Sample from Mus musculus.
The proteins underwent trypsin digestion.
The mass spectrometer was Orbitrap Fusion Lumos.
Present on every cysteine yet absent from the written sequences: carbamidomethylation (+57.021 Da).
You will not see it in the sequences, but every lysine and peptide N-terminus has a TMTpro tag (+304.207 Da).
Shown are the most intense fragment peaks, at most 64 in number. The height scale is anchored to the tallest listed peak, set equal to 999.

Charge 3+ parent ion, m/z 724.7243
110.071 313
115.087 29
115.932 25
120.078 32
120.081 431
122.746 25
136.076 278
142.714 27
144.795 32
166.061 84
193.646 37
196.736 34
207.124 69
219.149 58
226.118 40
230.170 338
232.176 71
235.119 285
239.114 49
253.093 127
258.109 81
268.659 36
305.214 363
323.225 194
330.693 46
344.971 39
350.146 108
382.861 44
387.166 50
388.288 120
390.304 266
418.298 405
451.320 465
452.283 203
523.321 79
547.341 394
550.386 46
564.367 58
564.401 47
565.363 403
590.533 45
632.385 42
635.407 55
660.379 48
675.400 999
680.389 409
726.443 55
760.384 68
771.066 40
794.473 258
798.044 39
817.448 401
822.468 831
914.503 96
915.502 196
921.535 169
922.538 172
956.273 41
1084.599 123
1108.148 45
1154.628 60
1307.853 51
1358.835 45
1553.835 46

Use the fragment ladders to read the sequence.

The 3+ precursor at m/z 724.7243 corresponds to a neutral mass of 2171.151 Da.

y ladder as read from the C-terminus, with water plus a proton (19.018) as the base:
y1 451.320: +432.302 = K(+304.21)
y2 565.363: +114.043 = N
y3 680.389: +115.026 = D
y4 817.448: +137.059 = H
y5 914.503: +97.055 = P
Mass difference, last y ion to MH+: 1257.66 = a gap that this step does not resolve

b series, read from the N-terminus, starting from a proton (1.007):
b1 418.298: +417.291 = L/I with the terminal +304.21
b2 547.341: +129.043 = E
b3 675.400: +128.059 = Q
b4 822.468: +147.068 = F
b5 921.535: +99.067 = V
b6 1084.599: +163.064 = Y

Given the precursor mass, the b ion at 1084.599 and the y ion at 914.503 break bonds that are 174.06 apart: a gap consistent with S + S

These singly charged ions give only part of the sequence: LEQFVY[174.06 Da]PHDNK. L is written for L/I.

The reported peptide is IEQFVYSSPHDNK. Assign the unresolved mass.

174.06 Da is SS, whose residues add up to 174.064.
Total: 2171.151 Da calculated, 2171.151 Da from the precursor.

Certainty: firm
Annotated peaks: 451.32 is y1+ | 565.36 is y2+ | 680.39 is y3+ | 817.45 is y4+ | 914.50 is y5+ | 418.30 is b1+ | 547.34 is b2+ | 675.40 is b3+ | 822.47 is b4+ | 921.54 is b5+ | 1084.60 is b6+ | 390.30 is a1+ | 794.47 is a4+ | 207.12 is PH-CO internal | 235.12 is PH internal | 253.09 is HD internal | 258.11 is EQ internal | 350.15 is PHD internal | 110.07 is imm H | 120.08 is imm F | 136.08 is imm Y | 305.21 is intact tag | 922.54 is b5+ isotope